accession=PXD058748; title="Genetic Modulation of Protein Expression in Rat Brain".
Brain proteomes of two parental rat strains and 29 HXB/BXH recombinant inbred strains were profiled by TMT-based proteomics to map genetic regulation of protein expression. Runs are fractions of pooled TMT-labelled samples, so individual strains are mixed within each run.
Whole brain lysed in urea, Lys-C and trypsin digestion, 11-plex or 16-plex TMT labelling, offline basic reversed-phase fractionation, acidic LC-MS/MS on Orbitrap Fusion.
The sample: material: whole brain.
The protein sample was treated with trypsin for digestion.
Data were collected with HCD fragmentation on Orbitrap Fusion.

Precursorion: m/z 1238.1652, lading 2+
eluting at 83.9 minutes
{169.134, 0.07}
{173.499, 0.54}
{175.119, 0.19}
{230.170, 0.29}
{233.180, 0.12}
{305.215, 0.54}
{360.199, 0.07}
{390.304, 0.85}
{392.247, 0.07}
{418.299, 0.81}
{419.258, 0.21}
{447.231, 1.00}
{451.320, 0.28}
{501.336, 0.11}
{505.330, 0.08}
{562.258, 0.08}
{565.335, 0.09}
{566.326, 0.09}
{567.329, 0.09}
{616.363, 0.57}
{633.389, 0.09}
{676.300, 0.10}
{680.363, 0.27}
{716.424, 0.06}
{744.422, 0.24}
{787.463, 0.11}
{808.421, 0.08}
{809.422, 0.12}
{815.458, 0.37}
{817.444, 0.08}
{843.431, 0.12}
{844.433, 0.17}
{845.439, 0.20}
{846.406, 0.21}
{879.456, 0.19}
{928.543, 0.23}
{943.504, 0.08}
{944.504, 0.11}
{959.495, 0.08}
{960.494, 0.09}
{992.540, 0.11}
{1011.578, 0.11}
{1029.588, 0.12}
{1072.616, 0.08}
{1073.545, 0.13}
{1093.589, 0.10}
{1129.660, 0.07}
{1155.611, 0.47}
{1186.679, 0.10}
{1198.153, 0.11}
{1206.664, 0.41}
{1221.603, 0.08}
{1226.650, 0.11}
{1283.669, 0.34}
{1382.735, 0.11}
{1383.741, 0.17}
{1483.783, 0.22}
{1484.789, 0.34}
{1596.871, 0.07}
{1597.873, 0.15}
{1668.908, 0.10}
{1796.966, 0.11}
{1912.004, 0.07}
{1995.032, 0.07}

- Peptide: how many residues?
  Residue count: 22.

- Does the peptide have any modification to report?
  Reportable modification: yes; a TMTpro tag on the N-terminus and oxidation on M2.

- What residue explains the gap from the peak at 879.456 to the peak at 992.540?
  The step is 113.084; leucine or isoleucine (L/I) has residue mass 113.084 and matches it.

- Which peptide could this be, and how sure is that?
  - (tmtpro)-IM(ox)DQAITVGAPVIGLNDSGGAR (99%)

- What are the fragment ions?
  175.12: y(1)+, 360.20: y(4)+, 447.23: y(5)+, 562.26: y(6)+, 676.30: y(7)+, 846.41: y(9)+, 959.50: y(10)+, 1155.61: y(12)+, 1226.65: y(13)+, 1283.67: y(14)+, 1382.74: y(15)+, 1483.78: y(16)+, 1596.87: y(17)+, 418.30: b(1)+, 565.34: b(2)+, 680.36: b(3)+, 808.42: b(4)+, 879.46: b(5)+, 992.54: b(6)+, 1093.59: b(7)+, 501.34: b(2)-CH4SO+, 616.36: b(3)-CH4SO+, 744.42: b(4)-CH4SO+, 815.46: b(5)-CH4SO+, 928.54: b(6)-CH4SO+, 1029.59: b(7)-CH4SO+, 390.30: a(1)+, 305.22: cleaved tag, 960.49: y(10)+ isotope, 1383.74: y(15)+ isotope, 1484.79: y(16)+ isotope